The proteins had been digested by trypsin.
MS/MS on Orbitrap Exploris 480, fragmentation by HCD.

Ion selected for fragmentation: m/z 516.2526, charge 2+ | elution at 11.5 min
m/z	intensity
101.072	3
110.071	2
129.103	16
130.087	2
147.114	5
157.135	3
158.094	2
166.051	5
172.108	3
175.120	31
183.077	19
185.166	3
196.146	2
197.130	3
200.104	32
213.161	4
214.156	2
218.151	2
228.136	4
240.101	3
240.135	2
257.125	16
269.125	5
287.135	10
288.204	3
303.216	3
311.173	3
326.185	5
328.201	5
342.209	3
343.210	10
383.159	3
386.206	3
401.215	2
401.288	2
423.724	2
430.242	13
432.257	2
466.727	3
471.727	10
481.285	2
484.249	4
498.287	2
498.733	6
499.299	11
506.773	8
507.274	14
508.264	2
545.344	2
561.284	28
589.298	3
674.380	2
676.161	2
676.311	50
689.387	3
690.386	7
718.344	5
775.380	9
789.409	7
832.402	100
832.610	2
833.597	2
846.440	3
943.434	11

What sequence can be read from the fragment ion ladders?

From precursor m/z 516.2526 and charge 2+, the neutral mass comes to 1030.491 Da.

y series | from C-terminus | start H2O + H+ (19.018):
y1 175.120: +156.102 = R
y3 343.210: +168.090 = a gap, perhaps A + P
y4 430.242: +87.032 = S
y5 561.284: +131.042 = M
y6 676.311: +115.027 = D
y7 775.380: +99.069 = V
y8 832.402: +57.022 = G
Remainder from the last y ion to MH+: 199.10 = a gap, perhaps A + Q

b series read N-terminus first; origin at a proton (1.007):
b2 200.104: +199.097 = a gap, perhaps A + Q
b3 257.125: +57.021 = G

Reading, N- to C-terminus: {199.097}GVDMS{168.090}R (unresolved stretches are given as masses).

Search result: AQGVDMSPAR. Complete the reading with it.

- AQ: calculated 199.096, observed 199.097
- PA: calculated 168.090, observed 168.090
The peptide's calculated mass is 1030.487 Da.

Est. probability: 99%
Peak annotations:
m/z 175.120: y1 +R
m/z 343.210: y3 +PA
m/z 430.242: y4 +S
m/z 561.284: y5 +M
m/z 676.311: y6 +D
m/z 775.380: y7 +V
m/z 832.402: y8 +G
m/z 200.104: b2 +AQ
m/z 257.125: b3 +G
m/z 158.094: y1-17
m/z 326.185: y3-17
m/z 943.434: y9-17
m/z 471.727: y9-18(2+)
m/z 183.077: b2-17
m/z 240.101: b3-17
m/z 172.108: a2
m/z 101.072: imm(Q)